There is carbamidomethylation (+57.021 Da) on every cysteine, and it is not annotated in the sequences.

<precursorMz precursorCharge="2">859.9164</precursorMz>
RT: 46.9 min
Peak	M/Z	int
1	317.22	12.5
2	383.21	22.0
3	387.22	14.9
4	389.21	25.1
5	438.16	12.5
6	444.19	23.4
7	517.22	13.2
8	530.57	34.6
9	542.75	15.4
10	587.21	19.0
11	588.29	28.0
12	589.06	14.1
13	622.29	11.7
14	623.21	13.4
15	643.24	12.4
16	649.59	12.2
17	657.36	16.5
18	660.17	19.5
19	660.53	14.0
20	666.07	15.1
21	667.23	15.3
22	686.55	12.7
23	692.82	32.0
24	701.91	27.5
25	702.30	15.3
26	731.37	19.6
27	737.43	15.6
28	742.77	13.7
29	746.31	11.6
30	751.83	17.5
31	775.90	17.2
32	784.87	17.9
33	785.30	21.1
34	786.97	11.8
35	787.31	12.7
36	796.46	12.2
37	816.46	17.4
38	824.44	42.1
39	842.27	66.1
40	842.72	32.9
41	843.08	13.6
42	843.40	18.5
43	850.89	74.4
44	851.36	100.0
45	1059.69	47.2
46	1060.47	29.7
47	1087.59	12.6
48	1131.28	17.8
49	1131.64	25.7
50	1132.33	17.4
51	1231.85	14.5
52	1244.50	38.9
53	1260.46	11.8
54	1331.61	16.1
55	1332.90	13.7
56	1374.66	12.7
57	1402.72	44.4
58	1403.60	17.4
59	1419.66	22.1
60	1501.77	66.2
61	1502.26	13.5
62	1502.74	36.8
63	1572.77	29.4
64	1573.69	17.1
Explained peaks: y3+ +VAK 317.22, y6+ +LSA 588.29, y10+ 1059.69, y10++ 530.57, y12+ +GD 1231.85, y13+ +T 1332.90, y14+ +S 1419.66, y15++ +M 775.90, y16++ +P 824.44, b4+ 387.22, b7+ +TGD 660.17, b8+ +R 816.46, b11+ +EGE 1131.64, b12+ +L 1244.50, b13+ +S 1331.61, b14+ +A 1402.72, b15+ +V 1501.77, b16+ +A 1572.77, a6+ 517.22, precursor-H2O++ 851.36, b14+ M+1 1403.60, b16+ M+1 1573.69
Ranking:
* APMSTGDREGELSAVAK [near certain]
Modifications: none
Formula: C70H119N21O27S
Theoretical neutral mass: 1717.8305 Da
Intensity explained: 44%
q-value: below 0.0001
Species: Prymnesium parvum
Measured neutral mass: 1717.818 Da
Stretches of unproven order: G6-D7, E9-E11

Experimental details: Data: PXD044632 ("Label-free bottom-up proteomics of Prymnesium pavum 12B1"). The biological material was derived from Prymnesium parvum. Experimental condition: strain: 12B1; material: lyophilized cell pellet; extract: tryptic peptides (urea/SDS lysate). Proteins were digested with trypsin. Acquisition: CID on Orbitrap Fusion. Fragment m/z values are accurate only to about 0.5.